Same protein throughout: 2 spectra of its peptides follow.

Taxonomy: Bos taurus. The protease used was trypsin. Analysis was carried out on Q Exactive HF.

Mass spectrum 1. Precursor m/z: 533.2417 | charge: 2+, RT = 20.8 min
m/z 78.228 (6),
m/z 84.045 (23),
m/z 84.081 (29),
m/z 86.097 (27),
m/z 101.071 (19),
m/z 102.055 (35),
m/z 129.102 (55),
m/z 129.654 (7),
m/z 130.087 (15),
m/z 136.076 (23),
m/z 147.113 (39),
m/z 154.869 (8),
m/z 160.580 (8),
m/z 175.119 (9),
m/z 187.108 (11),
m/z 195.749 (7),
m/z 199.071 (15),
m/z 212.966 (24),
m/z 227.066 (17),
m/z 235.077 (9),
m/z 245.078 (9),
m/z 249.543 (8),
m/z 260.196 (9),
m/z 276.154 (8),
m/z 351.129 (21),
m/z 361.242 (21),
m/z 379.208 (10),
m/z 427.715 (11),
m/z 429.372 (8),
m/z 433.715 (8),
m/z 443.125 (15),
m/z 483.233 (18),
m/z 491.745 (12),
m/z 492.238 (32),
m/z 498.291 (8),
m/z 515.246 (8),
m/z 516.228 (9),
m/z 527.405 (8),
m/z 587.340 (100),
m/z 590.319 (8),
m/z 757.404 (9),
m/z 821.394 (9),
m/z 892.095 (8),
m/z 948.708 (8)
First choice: EDSM(ox)PETLK
Assignment confidence: 99%
Assigned peaks:
m/z 78.228 (6) unassigned,
m/z 84.045 (23) immonium E-18,
m/z 84.081 (29) immonium K-17,
m/z 86.097 (27) immonium L/I,
m/z 101.071 (19) unassigned,
m/z 102.055 (35) a1,
m/z 129.102 (55) y1-18,
m/z 129.654 (7) unassigned,
m/z 130.087 (15) y1-17,
m/z 136.076 (23) unassigned,
m/z 147.113 (39) y1,
m/z 154.869 (8) unassigned,
m/z 160.580 (8) unassigned,
m/z 175.119 (9) unassigned,
m/z 187.108 (11) unassigned,
m/z 195.749 (7) unassigned,
m/z 199.071 (15) unassigned,
m/z 212.966 (24) unassigned,
m/z 227.066 (17) b2-18,
m/z 235.077 (9) unassigned,
m/z 245.078 (9) b2,
m/z 249.543 (8) unassigned,
m/z 260.196 (9) y2,
m/z 276.154 (8) unassigned,
m/z 351.129 (21) unassigned,
m/z 361.242 (21) y3,
m/z 379.208 (10) unassigned,
m/z 427.715 (11) unassigned,
m/z 429.372 (8) unassigned,
m/z 433.715 (8) unassigned,
m/z 443.125 (15) unassigned,
m/z 483.233 (18) unassigned,
m/z 491.745 (12) unassigned,
m/z 492.238 (32) unassigned,
m/z 498.291 (8) unassigned,
m/z 515.246 (8) unassigned,
m/z 516.228 (9) unassigned,
m/z 527.405 (8) unassigned,
m/z 587.340 (100) y5,
m/z 590.319 (8) unassigned,
m/z 757.404 (9) y7-64,
m/z 821.394 (9) y7,
m/z 892.095 (8) unassigned,
m/z 948.708 (8) unassigned

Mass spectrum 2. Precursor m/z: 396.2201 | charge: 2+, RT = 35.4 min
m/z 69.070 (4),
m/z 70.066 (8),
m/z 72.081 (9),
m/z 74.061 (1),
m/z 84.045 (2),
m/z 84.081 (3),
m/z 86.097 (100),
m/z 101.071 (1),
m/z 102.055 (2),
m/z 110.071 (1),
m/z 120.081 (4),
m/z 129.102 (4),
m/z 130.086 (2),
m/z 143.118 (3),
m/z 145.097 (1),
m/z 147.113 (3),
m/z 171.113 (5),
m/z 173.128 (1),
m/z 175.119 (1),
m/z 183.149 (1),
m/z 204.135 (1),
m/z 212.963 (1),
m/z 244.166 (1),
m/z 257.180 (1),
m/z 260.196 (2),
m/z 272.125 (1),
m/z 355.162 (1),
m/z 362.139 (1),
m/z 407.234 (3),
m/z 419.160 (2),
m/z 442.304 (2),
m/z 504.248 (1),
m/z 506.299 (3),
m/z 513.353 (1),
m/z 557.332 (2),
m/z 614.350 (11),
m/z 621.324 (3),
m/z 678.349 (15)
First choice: IGDVM(ox)LK
Assignment confidence: 99%
Assigned peaks:
m/z 69.070 (4) unassigned,
m/z 70.066 (8) unassigned,
m/z 72.081 (9) immonium V,
m/z 74.061 (1) unassigned,
m/z 84.045 (2) unassigned,
m/z 84.081 (3) immonium K-17,
m/z 86.097 (100) immonium L/I,
m/z 101.071 (1) unassigned,
m/z 102.055 (2) unassigned,
m/z 110.071 (1) unassigned,
m/z 120.081 (4) unassigned,
m/z 129.102 (4) y1-18,
m/z 130.086 (2) y1-17,
m/z 143.118 (3) a2,
m/z 145.097 (1) unassigned,
m/z 147.113 (3) y1,
m/z 171.113 (5) b2,
m/z 173.128 (1) unassigned,
m/z 175.119 (1) unassigned,
m/z 183.149 (1) unassigned,
m/z 204.135 (1) unassigned,
m/z 212.963 (1) unassigned,
m/z 244.166 (1) unassigned,
m/z 257.180 (1) unassigned,
m/z 260.196 (2) y2,
m/z 272.125 (1) internal GDV,
m/z 355.162 (1) unassigned,
m/z 362.139 (1) internal DVM(ox),
m/z 407.234 (3) y3,
m/z 419.160 (2) internal GDVM(ox),
m/z 442.304 (2) y4-64,
m/z 504.248 (1) unassigned,
m/z 506.299 (3) y4,
m/z 513.353 (1) unassigned,
m/z 557.332 (2) y5-64,
m/z 614.350 (11) y6-64,
m/z 621.324 (3) y5,
m/z 678.349 (15) y6

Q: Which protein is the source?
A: FERM, ARHGEF and pleckstrin domain-containing protein 1 (FARP1, A0ABI0P3S2).

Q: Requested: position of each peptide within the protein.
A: EDSMPETLK (574-582), IGDVMLK (625-631).

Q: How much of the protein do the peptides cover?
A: They cover 16 of 1064 residues (2%).